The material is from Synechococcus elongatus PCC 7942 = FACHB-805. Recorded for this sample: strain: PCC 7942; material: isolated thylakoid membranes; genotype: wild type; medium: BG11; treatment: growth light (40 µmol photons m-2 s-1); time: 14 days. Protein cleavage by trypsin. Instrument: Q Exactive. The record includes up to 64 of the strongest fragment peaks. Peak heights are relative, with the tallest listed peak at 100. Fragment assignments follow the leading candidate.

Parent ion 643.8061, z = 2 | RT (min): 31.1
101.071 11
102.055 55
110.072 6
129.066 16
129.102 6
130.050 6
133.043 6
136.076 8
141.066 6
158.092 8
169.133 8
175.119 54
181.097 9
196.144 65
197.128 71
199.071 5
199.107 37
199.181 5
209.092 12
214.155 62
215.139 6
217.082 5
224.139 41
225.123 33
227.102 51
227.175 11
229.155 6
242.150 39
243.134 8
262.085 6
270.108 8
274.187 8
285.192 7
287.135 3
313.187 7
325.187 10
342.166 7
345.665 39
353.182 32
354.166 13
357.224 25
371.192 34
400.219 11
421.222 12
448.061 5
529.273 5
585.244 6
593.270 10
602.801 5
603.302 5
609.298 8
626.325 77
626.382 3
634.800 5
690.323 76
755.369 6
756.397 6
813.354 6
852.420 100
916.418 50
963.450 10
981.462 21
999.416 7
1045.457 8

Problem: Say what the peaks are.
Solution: 175.119 (y1 +R); 274.187 (y2 +V); 421.222 (y3 +M[Oxidation]); 593.270 (y5 +GD); 690.323 (y6 +P); 345.665 (y6^2); 916.418 (y8 +PE); 1045.457 (y9 +E); 242.150 (b2 +QL); 371.192 (b3 +E); 158.092 (y1-NH3); 357.224 (y3-CH4SO); 529.273 (y5-CH4SO); 626.325 (y6-CH4SO); 755.369 (y7-CH4SO); 852.420 (y8-CH4SO); 981.462 (y9-CH4SO); 224.139 (b2-H2O); 225.123 (b2-NH3); 353.182 (b3-H2O); 354.166 (b3-NH3); 101.071 (a1); 214.155 (a2); 634.800 (p-H2O^2); 199.107 (internal-EP-CO); 209.092 (internal-EP-H2O); 215.139 (internal-LE-CO); 227.102 (internal-EP); 243.134 (internal-LE); 270.108 (internal-PGD); 102.055 (immonium E)

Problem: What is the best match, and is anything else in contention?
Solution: QLEPEPGDM[Oxidation]VR 0.99

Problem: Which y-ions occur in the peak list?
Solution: y1, y2, y3, y5, y6, y8 and y9.